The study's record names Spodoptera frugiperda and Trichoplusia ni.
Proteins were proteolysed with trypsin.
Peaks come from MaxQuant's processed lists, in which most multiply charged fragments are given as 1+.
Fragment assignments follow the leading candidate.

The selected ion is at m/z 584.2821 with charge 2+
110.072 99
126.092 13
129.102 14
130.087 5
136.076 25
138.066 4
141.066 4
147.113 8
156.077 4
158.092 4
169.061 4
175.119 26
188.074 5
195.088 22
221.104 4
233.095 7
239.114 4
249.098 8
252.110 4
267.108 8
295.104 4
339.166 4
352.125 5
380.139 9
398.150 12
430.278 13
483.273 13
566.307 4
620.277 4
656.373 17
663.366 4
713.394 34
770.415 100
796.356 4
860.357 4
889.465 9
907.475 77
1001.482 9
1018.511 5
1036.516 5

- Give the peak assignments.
  175.119 (y1 +R) | 430.278 (y4 +AAI) | 656.373 (y6 +PE) | 713.394 (y7 +G) | 770.415 (y8 +G) | 907.475 (y9 +H) | 1036.516 (y10 +E) | 398.150 (b3 +MEH) | 158.092 (y1-NH3) | 889.465 (y9-H2O) | 1018.511 (y10-H2O) | 380.139 (b3-H2O) | 233.095 (a2) | 195.088 (int. HG) | 239.114 (int. EH-CO) | 249.098 (int. EH-H2O) | 252.110 (int. HGG) | 267.108 (int. EH) | 110.072 (imm(H))

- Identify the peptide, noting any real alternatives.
  MEHGGPEAAIR (99%)

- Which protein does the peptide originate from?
  Superoxide dismutase [Cu-Zn] (LOC118276181, A0A9E8G712, Spodoptera frugiperda), residues 68 to 78.

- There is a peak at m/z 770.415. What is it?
  mz=770.415; ion=y8; description=the last 8 residues (GGPEAAIR), charge 1+

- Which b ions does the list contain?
  b3.